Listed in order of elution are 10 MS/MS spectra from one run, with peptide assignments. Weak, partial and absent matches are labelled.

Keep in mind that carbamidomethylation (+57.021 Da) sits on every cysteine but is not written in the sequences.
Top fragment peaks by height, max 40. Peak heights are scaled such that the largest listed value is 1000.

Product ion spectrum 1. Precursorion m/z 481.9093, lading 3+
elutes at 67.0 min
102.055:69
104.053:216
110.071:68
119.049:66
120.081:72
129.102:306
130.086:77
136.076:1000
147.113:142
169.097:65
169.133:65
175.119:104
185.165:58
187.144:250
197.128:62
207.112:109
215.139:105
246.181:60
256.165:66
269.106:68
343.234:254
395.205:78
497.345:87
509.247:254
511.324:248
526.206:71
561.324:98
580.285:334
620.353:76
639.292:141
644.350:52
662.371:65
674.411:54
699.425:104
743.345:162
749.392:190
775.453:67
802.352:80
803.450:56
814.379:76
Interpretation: MHGAEIYMPAPVK
Assignment confidence: 99%
PTMs: none; Matched intensity: 55%; Protein match: Dimethylglycine dehydrogenase, mitochondrial (NEMVEDRAFT_v1g243380, A7S7H8); Organism: Nematostella vectensis; Stretches of unproven order: M1-H2, G3-E5, P9-A10
What each peak is: 102.055 [Imm-E], 104.053 [Imm-M], 110.071 [Imm-H], 129.102 [y1-H2O], 130.086 [y1-NH3], 136.076 [Imm-Y], 147.113 [y1], 169.097 [int(PA)], 169.133 [int(PV-CO)], 197.128 [int(PV)], 246.181 [y2], 256.165 [y5^2+], 269.106 [b2], 343.234 [y3], 511.324 [y5], 526.206 [b5], 639.292 [b6], 802.352 [b7]

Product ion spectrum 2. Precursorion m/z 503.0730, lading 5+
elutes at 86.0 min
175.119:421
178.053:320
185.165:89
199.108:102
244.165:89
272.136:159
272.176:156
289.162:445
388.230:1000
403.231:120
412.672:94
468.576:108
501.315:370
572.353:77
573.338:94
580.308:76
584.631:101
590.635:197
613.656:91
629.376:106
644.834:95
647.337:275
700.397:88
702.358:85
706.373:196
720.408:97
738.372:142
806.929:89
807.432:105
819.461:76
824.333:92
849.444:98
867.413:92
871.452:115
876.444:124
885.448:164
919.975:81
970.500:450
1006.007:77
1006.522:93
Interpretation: TPEHFPIRRQCFLSLGALVNR
Assignment confidence: 90%
PTMs: only the fixed ones; Matched intensity: 57%; Protein match: Vitellogenin (NEMVEDRAFT_v1g205229, A7S177); Organism: Nematostella vectensis; Stretches of unproven order: T1-P2, E3-S14
What each peak is: 175.119 [y1], 199.108 [b2], 272.136 [y2-NH3], 289.162 [y2], 388.230 [y3], 501.315 [y4], 572.353 [y5], 590.635 [b14^3+], 629.376 [y6], 647.337 [b16^3+], 876.444 [b14-H2O^2+], 885.448 [b14^2+], 970.500 [b16^2+]

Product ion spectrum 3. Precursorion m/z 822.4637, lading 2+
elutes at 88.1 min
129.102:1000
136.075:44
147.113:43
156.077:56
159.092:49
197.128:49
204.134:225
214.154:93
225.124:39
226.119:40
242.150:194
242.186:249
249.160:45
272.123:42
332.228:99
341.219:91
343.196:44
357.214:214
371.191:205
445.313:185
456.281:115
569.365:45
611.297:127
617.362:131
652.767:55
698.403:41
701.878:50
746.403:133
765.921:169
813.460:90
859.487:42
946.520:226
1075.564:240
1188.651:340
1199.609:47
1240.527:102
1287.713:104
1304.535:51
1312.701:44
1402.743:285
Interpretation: IKDVLESLEGDLKGK
Assignment confidence: 99%
PTMs: none; Matched intensity: 76%; Stretches of unproven order: G10-D11
What each peak is: 129.102 [y1-H2O], 147.113 [y1], 204.134 [y2], 242.186 [b2], 332.228 [y3], 343.196 [int(KDV)], 357.214 [b3], 445.313 [y4], 456.281 [b4], 569.365 [b5], 617.362 [y6], 698.403 [b6], 701.878 [y13^2+], 746.403 [y7], 765.921 [y14^2+], 813.460 [precursor-H2O^2+], 859.487 [y8], 946.520 [y9], 1075.564 [y10], 1188.651 [y11], 1199.609 [b11], 1287.713 [y12], 1312.701 [b12], 1402.743 [y13]

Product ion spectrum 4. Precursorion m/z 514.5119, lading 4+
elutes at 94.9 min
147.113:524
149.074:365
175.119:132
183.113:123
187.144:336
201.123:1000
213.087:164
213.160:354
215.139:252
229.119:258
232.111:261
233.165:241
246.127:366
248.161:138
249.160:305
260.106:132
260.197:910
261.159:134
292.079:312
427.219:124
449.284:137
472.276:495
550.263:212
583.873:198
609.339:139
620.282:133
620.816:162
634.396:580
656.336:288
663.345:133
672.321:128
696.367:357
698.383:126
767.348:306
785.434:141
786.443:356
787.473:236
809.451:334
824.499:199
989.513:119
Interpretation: MCVAKDELDALLSHPDIK
Assignment confidence: 90%
PTMs: only the fixed ones; Matched intensity: 27%; Protein match: ADP-ribosylation factor-like protein 6 (NEMVEDRAFT_v1g216064, A7SR08); Organism: Nematostella vectensis; Stretches of unproven order: M1-C2, V3-L11, P15-D16
What each peak is: 147.113 [y1], 260.197 [y2], 292.079 [b2], 472.276 [y4], 609.339 [y5], 696.367 [y6], 809.451 [y7]

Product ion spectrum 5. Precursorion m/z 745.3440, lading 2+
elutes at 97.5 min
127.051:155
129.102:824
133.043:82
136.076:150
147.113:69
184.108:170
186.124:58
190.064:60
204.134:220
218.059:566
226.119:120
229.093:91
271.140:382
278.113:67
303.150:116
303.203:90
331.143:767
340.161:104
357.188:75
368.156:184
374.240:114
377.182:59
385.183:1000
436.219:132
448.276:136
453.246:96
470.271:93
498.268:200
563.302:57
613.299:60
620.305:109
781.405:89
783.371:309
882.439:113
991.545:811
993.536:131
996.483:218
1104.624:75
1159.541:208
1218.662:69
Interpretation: CGLYNVYMDAVGK
Assignment confidence: 99%
PTMs: only the fixed ones; Matched intensity: 49%; Protein match: Dolichyl-diphosphooligosaccharide--protein glycosyltransferase subunit 1 (NEMVEDRAFT_v1g241029, A7RVR9); Organism: Nematostella vectensis; Stretches of unproven order: C1-G2, M8-D9
What each peak is: 129.102 [y1-H2O], 133.043 [a1], 136.076 [Imm-Y], 147.113 [y1], 186.124 [y2-H2O], 190.064 [a2], 204.134 [y2], 218.059 [b2], 303.150 [a3], 303.203 [y3], 331.143 [b3], 374.240 [y4], 377.182 [int(YNV)], 620.305 [y6], 783.371 [y7], 882.439 [y8], 996.483 [y9], 1159.541 [y10]

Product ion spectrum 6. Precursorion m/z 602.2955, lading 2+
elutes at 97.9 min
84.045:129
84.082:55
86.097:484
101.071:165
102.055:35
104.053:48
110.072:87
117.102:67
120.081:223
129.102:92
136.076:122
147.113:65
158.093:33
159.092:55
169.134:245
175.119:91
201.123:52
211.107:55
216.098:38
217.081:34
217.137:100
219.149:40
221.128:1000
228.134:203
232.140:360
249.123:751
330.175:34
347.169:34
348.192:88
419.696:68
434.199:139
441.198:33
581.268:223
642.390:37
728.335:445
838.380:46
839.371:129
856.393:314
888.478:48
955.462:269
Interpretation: TFVQFFSDGR
Assignment confidence: 99%
PTMs: none; Matched intensity: 72%; Protein match: 2,3-bisphosphoglycerate-independent phosphoglycerate mutase (NEMVEDRAFT_v1g183697, A7RZB7); Organism: Nematostella vectensis; Stretches of unproven order: T1-F2
What each peak is: 84.045 [Imm-Q-NH3], 101.071 [Imm-Q], 120.081 [Imm-F], 158.093 [y1-NH3], 175.119 [y1], 221.128 [a2], 228.134 [int(VQ)], 232.140 [y2], 249.123 [b2], 347.169 [y3], 348.192 [b3], 419.696 [y7-H2O^2+], 434.199 [y4], 581.268 [y5], 728.335 [y6], 838.380 [y7-H2O], 839.371 [y7-NH3], 856.393 [y7], 955.462 [y8]

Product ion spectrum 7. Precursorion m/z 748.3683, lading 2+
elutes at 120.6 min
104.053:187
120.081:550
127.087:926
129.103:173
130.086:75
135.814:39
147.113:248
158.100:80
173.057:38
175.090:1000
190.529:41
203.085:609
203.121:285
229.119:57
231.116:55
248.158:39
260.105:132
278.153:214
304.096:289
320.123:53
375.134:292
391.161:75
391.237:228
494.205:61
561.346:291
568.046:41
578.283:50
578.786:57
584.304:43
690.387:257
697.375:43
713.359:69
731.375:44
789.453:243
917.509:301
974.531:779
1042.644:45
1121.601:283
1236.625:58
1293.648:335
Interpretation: AMGDFGGAVEGLLMK
Assignment confidence: 99%
PTMs: none; Matched intensity: 77%; Protein match: Very long-chain specific acyl-CoA dehydrogenase, mitochondrial (NEMVEDRAFT_v1g226991, A7SA87); Organism: Nematostella vectensis; Stretches of unproven order: A1-M2, G7-A8, G11-L12
What each peak is: 104.053 [Imm-M], 120.081 [Imm-F], 129.103 [y1-H2O], 130.086 [y1-NH3], 147.113 [y1], 173.057 [int(GD)], 175.090 [a2], 203.085 [b2], 229.119 [int(VE)], 260.105 [b3], 278.153 [y2], 304.096 [int(MGD)], 320.123 [int(GDF)], 375.134 [b4], 391.237 [y3], 561.346 [y5], 690.387 [y6], 789.453 [y7], 917.509 [y9], 974.531 [y10], 1121.601 [y11], 1236.625 [y12], 1293.648 [y13]

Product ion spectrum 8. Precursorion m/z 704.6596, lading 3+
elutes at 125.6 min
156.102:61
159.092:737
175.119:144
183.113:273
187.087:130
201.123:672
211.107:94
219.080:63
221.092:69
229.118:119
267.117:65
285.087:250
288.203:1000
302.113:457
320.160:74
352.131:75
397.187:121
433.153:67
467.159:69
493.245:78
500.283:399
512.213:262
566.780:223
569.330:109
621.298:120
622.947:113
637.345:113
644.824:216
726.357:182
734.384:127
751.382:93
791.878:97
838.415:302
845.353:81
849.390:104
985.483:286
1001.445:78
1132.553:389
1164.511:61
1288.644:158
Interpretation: EVWDMYGVFFSNHPDLR
Assignment confidence: 99%
PTMs: none; Matched intensity: 81%; Protein match: NADH dehydrogenase [ubiquinone] iron-sulfur protein 3, mitochondrial (NEMVEDRAFT_v1g25207, A7SGV0); Organism: Nematostella vectensis; Stretches of unproven order: E1-V2, G7-V8, P14-D15
What each peak is: 159.092 [Imm-W], 175.119 [y1], 201.123 [a2], 211.107 [b2-H2O], 221.092 [int(YG)], 229.118 [b2], 288.203 [y2], 302.113 [int(WD)], 320.160 [int(YGV)], 352.131 [int(MYG)], 397.187 [b3-H2O], 433.153 [int(WDM)], 467.159 [int(DMYG)], 493.245 [y8^2+], 500.283 [y4], 512.213 [b4-H2O], 566.780 [y9^2+], 637.345 [y5], 644.824 [y11^2+], 726.357 [y12^2+], 751.382 [y6], 791.878 [y13^2+], 838.415 [y7], 849.390 [y14^2+], 985.483 [y8], 1132.553 [y9], 1288.644 [y11]

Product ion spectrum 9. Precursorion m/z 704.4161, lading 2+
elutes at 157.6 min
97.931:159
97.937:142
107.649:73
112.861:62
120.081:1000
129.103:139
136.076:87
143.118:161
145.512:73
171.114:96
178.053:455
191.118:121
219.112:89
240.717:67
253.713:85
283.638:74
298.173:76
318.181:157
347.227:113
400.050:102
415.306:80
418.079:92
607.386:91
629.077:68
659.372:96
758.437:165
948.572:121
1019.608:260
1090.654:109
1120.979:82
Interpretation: GLFAADLLLFLSK
Assignment confidence: 99%
PTMs: none; Matched intensity: 55%; Protein match: Biliverdin reductase catalytic domain-containing protein (NEMVEDRAFT_v1g220734, A7T143); Organism: Nematostella vectensis; Stretches of unproven order: G1-L2, D6-L8, L9-F10, L11-K13
What each peak is: 120.081 [Imm-F], 129.103 [y1-H2O], 143.118 [a2], 171.114 [b2], 191.118 [int(FA-CO)], 219.112 [int(FA)], 318.181 [b3], 347.227 [y3], 607.386 [y5], 948.572 [y8], 1019.608 [y9], 1090.654 [y10]

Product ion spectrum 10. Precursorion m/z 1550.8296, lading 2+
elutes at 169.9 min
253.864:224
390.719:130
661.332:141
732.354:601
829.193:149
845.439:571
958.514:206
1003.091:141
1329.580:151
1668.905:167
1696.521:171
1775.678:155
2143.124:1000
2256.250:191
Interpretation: AFAEALEIIPYTLAENAGLNPIATVTELR
Assignment confidence: 60%
What each peak is: 732.354 [b7], 845.439 [b8], 958.514 [b9], 1668.905 [y16], 2143.124 [y20], 2256.250 [y21]

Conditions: Organism(s): Nematostella vectensis. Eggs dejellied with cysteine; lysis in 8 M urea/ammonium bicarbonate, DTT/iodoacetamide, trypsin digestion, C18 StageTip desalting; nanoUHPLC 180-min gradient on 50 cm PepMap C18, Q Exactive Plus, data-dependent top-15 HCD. The digest was prepared with trypsin. Note that fragmentation was by HCD.